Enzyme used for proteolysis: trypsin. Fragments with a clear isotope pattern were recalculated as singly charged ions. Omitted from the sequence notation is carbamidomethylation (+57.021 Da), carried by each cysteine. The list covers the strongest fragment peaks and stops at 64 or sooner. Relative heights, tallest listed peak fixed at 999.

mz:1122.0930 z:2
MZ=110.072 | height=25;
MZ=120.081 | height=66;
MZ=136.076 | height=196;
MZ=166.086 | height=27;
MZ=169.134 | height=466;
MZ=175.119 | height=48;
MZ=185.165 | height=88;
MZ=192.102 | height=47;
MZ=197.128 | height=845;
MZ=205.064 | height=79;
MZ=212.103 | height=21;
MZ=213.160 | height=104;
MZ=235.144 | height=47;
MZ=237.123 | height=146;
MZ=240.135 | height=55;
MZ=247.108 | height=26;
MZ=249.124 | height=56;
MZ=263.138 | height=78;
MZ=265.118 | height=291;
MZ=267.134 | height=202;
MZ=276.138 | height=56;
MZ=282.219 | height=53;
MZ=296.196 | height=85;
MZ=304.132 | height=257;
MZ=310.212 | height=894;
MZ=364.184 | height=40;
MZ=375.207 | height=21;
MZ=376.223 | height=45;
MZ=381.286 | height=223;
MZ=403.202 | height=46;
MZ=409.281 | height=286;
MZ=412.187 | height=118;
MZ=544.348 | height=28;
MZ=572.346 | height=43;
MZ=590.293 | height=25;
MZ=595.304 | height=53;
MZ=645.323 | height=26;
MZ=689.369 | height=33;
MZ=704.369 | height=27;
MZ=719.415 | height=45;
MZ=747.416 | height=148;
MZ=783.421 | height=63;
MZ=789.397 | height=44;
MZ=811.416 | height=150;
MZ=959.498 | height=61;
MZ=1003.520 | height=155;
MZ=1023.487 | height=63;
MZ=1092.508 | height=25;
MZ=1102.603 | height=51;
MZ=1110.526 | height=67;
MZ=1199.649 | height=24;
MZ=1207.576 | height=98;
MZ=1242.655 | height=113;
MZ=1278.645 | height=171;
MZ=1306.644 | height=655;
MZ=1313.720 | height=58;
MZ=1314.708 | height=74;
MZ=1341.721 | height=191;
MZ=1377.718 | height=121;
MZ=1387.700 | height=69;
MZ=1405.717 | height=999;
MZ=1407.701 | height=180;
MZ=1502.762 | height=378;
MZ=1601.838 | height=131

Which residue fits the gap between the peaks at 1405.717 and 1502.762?
The step is 97.045; proline (P) has residue mass 97.053 and matches it.

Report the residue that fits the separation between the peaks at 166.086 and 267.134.
The match is threonine (T): gap 101.048, residue mass 101.048.

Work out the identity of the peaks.
- 110.072: immonium H
- 120.081: immonium F
- 136.076: immonium Y
- 166.086: y1
- 169.134: int(PV-CO)
- 185.165: int(VL-CO)
- 197.128: int(PV)
- 205.064: b2
- 213.160: int(VL)
- 235.144: int(VY-CO)
- 237.123: int(YT-CO)
- 240.135: b3-CH4SO
- 247.108: int(YT-H2O)
- 249.124: y2-H2O
- 263.138: int(VY)
- 265.118: int(YT)
- 267.134: y2
- 276.138: a3
- 296.196: int(PVV)
- 304.132: b3
- 310.212: int(PVL)
- 364.184: int(VYT)
- 375.207: a4
- 376.223: int(LVY)
- 403.202: b4
- 409.281: int(VPVL)
- 412.187: y3-H2O
- 572.346: int(PVLVY)
- 595.304: int(PDSPVV)
- 747.416: b8-CH4SO
- 783.421: a8
- 811.416: b8
- 959.498: b10-CH4SO
- 1023.487: b10
- 1092.508: b11-H2O
- 1110.526: b11
- 1207.576: b12
- 1278.645: a13
- 1306.644: b13
- 1341.721: b14-CH4SO
- 1377.718: a14
- 1387.700: b14-H2O
- 1405.717: b14
- 1502.762: b15
- 1601.838: b16

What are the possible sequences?
M(ox)GVVTLGHPDSPVVPVLVYTF [almost certain]

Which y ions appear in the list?
y1 and y2.

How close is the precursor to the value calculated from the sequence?
From the calculated m/z, 1122.0927, an error of +0.3 ppm follows.

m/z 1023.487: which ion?
The peak at m/z 1023.487 comes from b10, that is, the first 10 residues (MGVVTLGHPD), charge 1+.

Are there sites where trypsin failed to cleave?
No site was missed.